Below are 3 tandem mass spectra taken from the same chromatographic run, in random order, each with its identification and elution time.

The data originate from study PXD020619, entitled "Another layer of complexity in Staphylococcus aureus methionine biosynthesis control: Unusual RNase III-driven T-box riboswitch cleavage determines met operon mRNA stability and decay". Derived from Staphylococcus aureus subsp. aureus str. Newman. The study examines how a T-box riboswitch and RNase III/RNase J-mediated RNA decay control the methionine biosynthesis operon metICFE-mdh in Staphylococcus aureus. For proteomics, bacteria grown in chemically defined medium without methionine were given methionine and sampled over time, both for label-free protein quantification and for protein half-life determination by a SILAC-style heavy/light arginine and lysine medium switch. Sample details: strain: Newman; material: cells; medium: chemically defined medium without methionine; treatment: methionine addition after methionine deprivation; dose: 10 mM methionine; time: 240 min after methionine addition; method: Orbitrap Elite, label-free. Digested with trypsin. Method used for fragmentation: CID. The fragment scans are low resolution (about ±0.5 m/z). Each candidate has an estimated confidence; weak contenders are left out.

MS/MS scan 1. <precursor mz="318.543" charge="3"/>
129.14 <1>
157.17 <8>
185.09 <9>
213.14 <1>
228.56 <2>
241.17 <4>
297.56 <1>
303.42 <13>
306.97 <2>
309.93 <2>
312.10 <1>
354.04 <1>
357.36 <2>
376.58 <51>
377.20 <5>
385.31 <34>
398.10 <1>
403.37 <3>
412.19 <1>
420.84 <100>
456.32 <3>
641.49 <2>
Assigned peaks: 157.17 a2, 185.09 b2, 228.56 y4 2+, 385.31 y6 2+, 420.84 y7 2+, 456.32 y4
Matches:
1) IAQK[Carbamidomethyl]PIVK (confidence 0.90)
Recorded at 11.3 min

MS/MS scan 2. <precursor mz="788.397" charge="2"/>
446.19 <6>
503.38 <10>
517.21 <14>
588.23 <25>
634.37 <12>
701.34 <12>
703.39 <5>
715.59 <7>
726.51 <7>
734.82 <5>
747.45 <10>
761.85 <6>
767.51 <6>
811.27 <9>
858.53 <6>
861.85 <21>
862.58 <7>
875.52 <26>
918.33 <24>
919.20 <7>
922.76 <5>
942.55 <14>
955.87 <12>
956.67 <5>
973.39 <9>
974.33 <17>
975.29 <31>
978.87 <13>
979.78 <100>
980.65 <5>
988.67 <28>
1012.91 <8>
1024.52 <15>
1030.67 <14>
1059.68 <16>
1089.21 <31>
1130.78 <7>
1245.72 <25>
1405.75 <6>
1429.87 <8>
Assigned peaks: 446.19 b3, 503.38 y4, 517.21 b4, 588.23 b5, 634.37 y5, 701.34 b6, 703.39 y12 2+, 747.45 y6, 858.53 y7-NH3, 875.52 y7, 942.55 b8, 988.67 y8, 1059.68 y9, 1130.78 y10, 1245.72 y11, 1405.75 y12, 1429.87 b12
Matches:
1) [Carbamidomethyl]-IC[Carbamidomethyl]DAAIQLMENIK (confidence 0.90)
Recorded at 120.6 min

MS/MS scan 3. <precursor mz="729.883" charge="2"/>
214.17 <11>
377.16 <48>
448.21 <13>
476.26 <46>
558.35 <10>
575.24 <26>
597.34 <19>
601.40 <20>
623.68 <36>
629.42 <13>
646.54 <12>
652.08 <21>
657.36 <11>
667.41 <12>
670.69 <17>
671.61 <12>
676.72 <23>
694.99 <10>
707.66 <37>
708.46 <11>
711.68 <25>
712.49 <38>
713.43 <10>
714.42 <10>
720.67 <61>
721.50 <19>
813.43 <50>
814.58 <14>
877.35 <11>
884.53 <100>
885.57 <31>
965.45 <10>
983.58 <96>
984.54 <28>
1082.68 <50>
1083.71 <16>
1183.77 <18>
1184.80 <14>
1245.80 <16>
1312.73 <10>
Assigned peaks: 214.17 b2, 377.16 b3, 448.21 a4, 476.26 b4, 558.35 b5-NH3, 575.24 b5, 597.34 y5, 623.68 y11 2+, 646.54 b6, 652.08 y12 2+, 720.67 p-H2O 2+, 813.43 y7, 814.58 y7 isotope, 884.53 y8, 885.57 y8 isotope, 965.45 y9-H2O, 983.58 y9, 984.54 y9 isotope, 1082.68 y10, 1083.71 y10 isotope, 1183.77 b11, 1184.80 b11 isotope, 1245.80 y11, 1312.73 b12
Matches:
1) [Carbamidomethyl]-VGYVVASEHAIEK (confidence 0.85)
2) something else (confidence 0.15)
Recorded at 48.3 min